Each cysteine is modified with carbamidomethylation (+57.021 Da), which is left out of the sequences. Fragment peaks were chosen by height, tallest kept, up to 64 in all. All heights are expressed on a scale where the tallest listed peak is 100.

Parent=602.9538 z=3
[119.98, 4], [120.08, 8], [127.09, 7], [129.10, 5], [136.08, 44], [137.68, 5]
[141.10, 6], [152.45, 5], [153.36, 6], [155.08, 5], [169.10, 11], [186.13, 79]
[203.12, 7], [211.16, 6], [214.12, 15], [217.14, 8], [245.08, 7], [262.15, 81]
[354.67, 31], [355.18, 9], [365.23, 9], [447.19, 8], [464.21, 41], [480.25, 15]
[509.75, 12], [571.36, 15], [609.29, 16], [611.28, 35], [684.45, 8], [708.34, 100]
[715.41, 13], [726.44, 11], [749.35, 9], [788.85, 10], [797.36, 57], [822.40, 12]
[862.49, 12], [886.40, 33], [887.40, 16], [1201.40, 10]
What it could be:
1) NVPPGLDEYNPFSDSR - good
Modified residues: none
Precursor error: +9.7 ppm
Explained intensity: 72%
Cleavages seen: 6 of 15
Source protein: Secretory carrier-associated membrane protein 1 (SCAMP1, O15126)
Location: 29-44
Labelled peaks:
m/z 708.34: y_6
m/z 262.15: y_2
m/z 186.13: a_2
m/z 797.36: y_14²⁺
m/z 136.08: imm(Y)
m/z 464.21: y_4
m/z 611.28: y_5
m/z 354.67: y_6²⁺
m/z 609.29: PPGLDE internal
m/z 480.25: PPGLD internal
m/z 214.12: b_2
m/z 822.40: b_8
m/z 788.85: y_14-NH3²⁺
m/z 447.19: y_4-NH3
m/z 120.08: imm(F)
m/z 245.08: DE internal
m/z 127.09: PG-CO internal
m/z 155.08: PG internal

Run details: Derived from Homo sapiens. Protease: trypsin. Dissociation method: HCD.